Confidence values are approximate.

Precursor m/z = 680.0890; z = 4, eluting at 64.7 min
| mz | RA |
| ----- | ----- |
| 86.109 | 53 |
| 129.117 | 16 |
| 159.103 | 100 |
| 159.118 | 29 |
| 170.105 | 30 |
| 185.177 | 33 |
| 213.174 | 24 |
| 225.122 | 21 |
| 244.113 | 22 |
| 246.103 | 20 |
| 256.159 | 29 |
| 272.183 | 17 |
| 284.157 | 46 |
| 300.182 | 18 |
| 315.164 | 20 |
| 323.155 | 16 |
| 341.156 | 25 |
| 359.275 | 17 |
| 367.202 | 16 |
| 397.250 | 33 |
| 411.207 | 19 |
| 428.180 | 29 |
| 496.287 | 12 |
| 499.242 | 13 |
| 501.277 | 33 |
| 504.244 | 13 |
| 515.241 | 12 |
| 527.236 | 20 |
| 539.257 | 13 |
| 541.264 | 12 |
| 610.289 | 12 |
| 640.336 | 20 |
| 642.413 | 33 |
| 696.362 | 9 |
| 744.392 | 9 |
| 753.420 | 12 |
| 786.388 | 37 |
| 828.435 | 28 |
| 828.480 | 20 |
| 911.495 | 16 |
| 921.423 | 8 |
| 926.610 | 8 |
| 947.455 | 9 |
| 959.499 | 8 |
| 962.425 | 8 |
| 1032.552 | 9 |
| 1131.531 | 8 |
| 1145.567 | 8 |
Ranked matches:
1) IVSADATIWQM[Oxidation]PGWWMGEPWIVK	0.80
Neutral mass: 2716.327 Da
Peaks accounted for: y3 at 359.28, y5 at 642.41, y7 at 828.48, y8 at 959.50, y9 at 1145.57, b3 at 300.18, b7-H2O at 640.34, b8-H2O at 753.42

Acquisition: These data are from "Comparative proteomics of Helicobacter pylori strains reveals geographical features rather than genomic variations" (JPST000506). Sample conditions: organism: Helicobacter pylori. The sample was digested using trypsin.